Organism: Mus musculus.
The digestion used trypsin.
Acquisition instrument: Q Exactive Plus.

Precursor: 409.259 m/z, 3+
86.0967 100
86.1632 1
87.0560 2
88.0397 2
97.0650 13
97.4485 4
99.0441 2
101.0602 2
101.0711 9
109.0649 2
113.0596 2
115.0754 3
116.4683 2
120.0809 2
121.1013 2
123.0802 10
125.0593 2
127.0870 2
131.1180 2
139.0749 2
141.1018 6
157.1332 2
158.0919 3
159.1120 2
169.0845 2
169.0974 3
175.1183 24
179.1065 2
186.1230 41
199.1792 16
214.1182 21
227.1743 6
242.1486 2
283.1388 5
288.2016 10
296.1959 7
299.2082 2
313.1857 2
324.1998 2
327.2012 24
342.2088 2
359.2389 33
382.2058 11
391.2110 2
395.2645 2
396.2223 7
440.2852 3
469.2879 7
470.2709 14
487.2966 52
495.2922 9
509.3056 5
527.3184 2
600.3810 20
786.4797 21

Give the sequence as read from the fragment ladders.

The precursor, m/z 409.259 with charge state 3+, has neutral mass 1224.755 Da.

y ladder, starting at 19.018 for water plus a proton, read from the C-terminus:
y1 175.1183: +156.1005 = R
y2 288.2016: +113.0833 = L/I
y3 359.2389: +71.0373 = A
y4 487.2966: +128.0577 = Q
y5 600.3810: +113.0844 = L/I
y 786.4797: +186.0987 = a gap, perhaps W, or S + V
MH+ minus the last y ion: 439.28 = residues not identified by this step

The b ladder begins at 1.007 (a proton) and is read from the N-terminus:
b2 214.1182: +213.1109 = a gap, perhaps G + R, or N + V
b3 327.2012: +113.0830 = L/I
b4 440.2852: +113.0840 = L/I
b5 527.3184: +87.0332 = S

The complement of y 600.3810 lies 99.07 from b 527.3184: V

Result: {213.1109}LLSVLQALR, incomplete where a mass is shown. Read L as L or I.

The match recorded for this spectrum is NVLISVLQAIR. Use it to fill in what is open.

- NV: calculated 213.111, observed 213.1109
Whole peptide: calculated 1224.755 Da, measured 1224.755.

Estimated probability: 0.99
Fragment annotation: 175.1183 (y1), 288.2016 (y2), 359.2389 (y3), 487.2966 (y4), 600.3810 (y5), 786.4797 (y7), 214.1182 (b2), 327.2012 (b3), 440.2852 (b4), 527.3184 (b5), 158.0919 (y1-17), 342.2088 (y3-17), 469.2879 (y4-18), 470.2709 (y4-17), 509.3056 (b5-18), 87.0560 (a1), 186.1230 (a2), 299.2082 (a3), 199.1792 (int LI-28), 227.1743 (int LI), 242.1486 (int LQ), 313.1857 (int LQA), 86.0967 (immonium L/I), 101.0711 (immonium Q)